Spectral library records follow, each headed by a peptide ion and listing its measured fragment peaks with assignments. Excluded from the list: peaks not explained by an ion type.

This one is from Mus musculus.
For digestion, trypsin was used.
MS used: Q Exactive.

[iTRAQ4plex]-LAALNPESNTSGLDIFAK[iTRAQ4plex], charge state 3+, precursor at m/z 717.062
120.081 7 Imm-F
145.108 8 cleaved tag
185.129 3 int AL
198.087 3 int NT-H2O
199.108 12 int PE-CO
201.123 4 int LD-CO
202.082 3 int SN
216.098 5 int NT
227.103 20 int PE
229.118 4 int LD
230.198 3 a1
258.144 2 int SGL
258.193 7 b1
285.119 3 int SNT-H2O
286.139 5 int GLD
291.215 39 y1
296.124 6 int PES-H2O
303.131 3 int SNT
314.135 5 int PES
329.230 9 b2
362.252 40 y2
372.273 6 a3
373.171 6 int SGLD
400.267 54 b3
428.178 4 int NPES
485.357 9 a4
509.320 50 y3
513.352 39 b4
529.224 2 int PESNT
599.400 8 a5
622.405 23 y4
627.395 100 b5
724.449 2 b6
737.432 23 y5
825.499 2 a7
836.466 2 b7-NH3
850.518 6 y6
853.490 10 b7
907.537 17 y7
922.512 3 b8-H2O
940.522 3 b8
994.569 14 y8
1054.564 3 b9
1095.622 3 y9
1296.687 3 y11
Certainty: confident

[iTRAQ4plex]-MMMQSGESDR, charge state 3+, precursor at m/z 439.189
101.071 14 Imm-Q
102.055 11 Imm-E
104.053 28 Imm-M
112.087 7 Imm-R-NH3
145.061 5 int SG
145.108 68 cleaved tag
157.108 3 y1-H2O
158.092 29 y1-NH3
159.077 6 int GE-CO
175.071 4 int SD-CO
175.119 100 y1
187.071 10 int GE
203.066 7 int SD
248.155 20 a1
256.093 6 int SGE-H2O
273.119 13 y2-NH3
274.103 5 int SGE
276.149 61 b1
290.146 10 y2
360.150 11 y3-NH3
377.177 53 y3
379.195 9 a2
407.190 72 b2
488.210 15 y4-H2O
506.220 18 y4
510.236 19 a3
538.230 28 b3
545.230 5 y5-H2O
563.242 43 y5
632.266 6 y6-H2O
650.273 37 y6
666.289 5 b4
761.306 11 y7-NH3
Certainty: confident

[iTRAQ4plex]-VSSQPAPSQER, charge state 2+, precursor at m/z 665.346
101.071 5 Imm-Q
112.087 4 Imm-R-NH3
141.102 3 int PA-CO
145.108 47 cleaved tag
157.098 2 int PS-CO
158.092 7 y1-NH3
169.097 6 int PA
175.119 47 y1
185.092 5 int PS
216.098 5 int SQ
216.182 19 a1
244.177 25 b1
258.109 3 int QE
287.135 4 y2-NH3
295.140 10 int SQP-H2O
304.162 5 y2
313.150 8 int SQP
331.209 7 b2
345.141 3 int SQE
353.182 2 int PAPS
384.187 3 y7-NH3 2+
390.247 7 a3
400.231 23 b3-H2O
415.193 5 y3-NH3
418.240 13 b3
432.219 4 y3
442.193 14 int PSQE
481.240 3 int PAPSQ
502.224 3 y4-NH3
518.306 9 a4
528.291 16 b4-H2O
546.300 22 b4
598.296 2 y5-H2O
599.278 30 y5-NH3
610.282 4 int PAPSQE
616.304 20 y5
670.315 3 y6-NH3
687.343 8 y6
714.390 3 b6
766.386 3 y7-H2O
767.367 13 y7-NH3
784.395 100 y7
894.445 3 y8-H2O
895.427 11 y8-NH3
912.454 7 y8
999.485 13 y9
1068.507 4 y10-H2O
1069.491 6 y10-NH3
1086.517 53 y10
1155.571 3 b10
Certainty: confident

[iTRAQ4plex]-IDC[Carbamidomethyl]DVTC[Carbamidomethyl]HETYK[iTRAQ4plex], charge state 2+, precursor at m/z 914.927
110.071 19 Imm-H
133.043 4 Imm-C(cam)
145.108 37 cleaved tag
230.199 6 a1
239.114 4 int HE-CO
249.098 6 int HE-H2O
258.193 13 b1
267.108 6 int HE
270.101 3 int C[Carbamidomethyl]H-CO
276.065 7 int DC[Carbamidomethyl]
291.215 53 y1
298.097 13 int C[Carbamidomethyl]H
373.220 34 b2
391.092 5 int DC[Carbamidomethyl]D
399.143 7 int TC[Carbamidomethyl]H
427.137 4 int C[Carbamidomethyl]HE
454.277 36 y2
505.256 8 a3
528.185 6 int TC[Carbamidomethyl]HE
533.252 10 b3
555.326 43 y3
648.278 100 b4
666.357 9 y4-H2O
684.370 26 y4
719.354 7 a5
747.346 22 b5
821.429 21 y5
830.385 20 b6-H2O
848.394 10 b6
905.922 6 p-H2O 2+
980.432 5 a7
981.459 13 y6
990.414 5 b7-H2O
1008.426 5 b7
1082.501 12 y7
1181.579 6 y8
Certainty: confident